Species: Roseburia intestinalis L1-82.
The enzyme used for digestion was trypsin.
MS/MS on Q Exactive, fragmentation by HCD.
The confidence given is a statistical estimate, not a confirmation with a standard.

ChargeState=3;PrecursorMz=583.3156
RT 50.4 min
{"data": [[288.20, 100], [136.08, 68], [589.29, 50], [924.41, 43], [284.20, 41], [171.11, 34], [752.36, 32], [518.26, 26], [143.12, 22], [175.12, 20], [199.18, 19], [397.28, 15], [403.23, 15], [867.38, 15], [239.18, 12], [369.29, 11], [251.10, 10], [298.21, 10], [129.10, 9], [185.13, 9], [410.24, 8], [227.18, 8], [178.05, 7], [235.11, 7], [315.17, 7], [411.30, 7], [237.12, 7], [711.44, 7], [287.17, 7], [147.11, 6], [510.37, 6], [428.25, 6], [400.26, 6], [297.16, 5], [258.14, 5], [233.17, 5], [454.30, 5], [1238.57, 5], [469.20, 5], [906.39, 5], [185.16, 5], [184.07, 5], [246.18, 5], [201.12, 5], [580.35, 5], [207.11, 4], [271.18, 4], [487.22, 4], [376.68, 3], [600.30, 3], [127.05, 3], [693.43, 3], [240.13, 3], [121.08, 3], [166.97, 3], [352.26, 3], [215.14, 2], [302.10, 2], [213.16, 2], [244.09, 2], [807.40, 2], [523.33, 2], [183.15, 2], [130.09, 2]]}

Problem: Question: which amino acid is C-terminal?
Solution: Arginine, symbol R.

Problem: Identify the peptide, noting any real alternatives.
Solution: VALILGSGLGDYADDIR
Reliability: secure, 99%

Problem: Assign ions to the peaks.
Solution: y1 +R = 175.12 | y2 +I = 288.20 | y3 +D = 403.23 | y4 +D = 518.26 | y5 +A = 589.29 | y6 +Y = 752.36 | y6++ = 376.68 | y7 +D = 867.38 | y8 +G = 924.41 | y12 = 1238.57 | b2 +VA = 171.11 | b3 +L = 284.20 | b4 +I = 397.28 | b5 +L = 510.37 | b8 +GSG = 711.44 | y2-NH3 = 271.18 | y8-H2O = 906.39 | b8-H2O = 693.43 | a2 = 143.12 | a4 = 369.29 | int. AL = 185.13 | int. LI-CO = 199.18 | int. YA-CO = 207.11 | int. LI = 227.18 | int. YA = 235.11 | int. LGS-H2O = 240.13 | int. LGS = 258.14 | int. ALI = 298.21 | int. ADD = 302.10 | int. LGSG = 315.17 | int. ALIL = 411.30 | immonium Y = 136.08

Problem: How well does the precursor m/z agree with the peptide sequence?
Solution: The calculated value is m/z 583.3123, and the resulting error is +5.6 ppm.

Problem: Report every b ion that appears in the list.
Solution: b2, b3, b4, b5 and b8.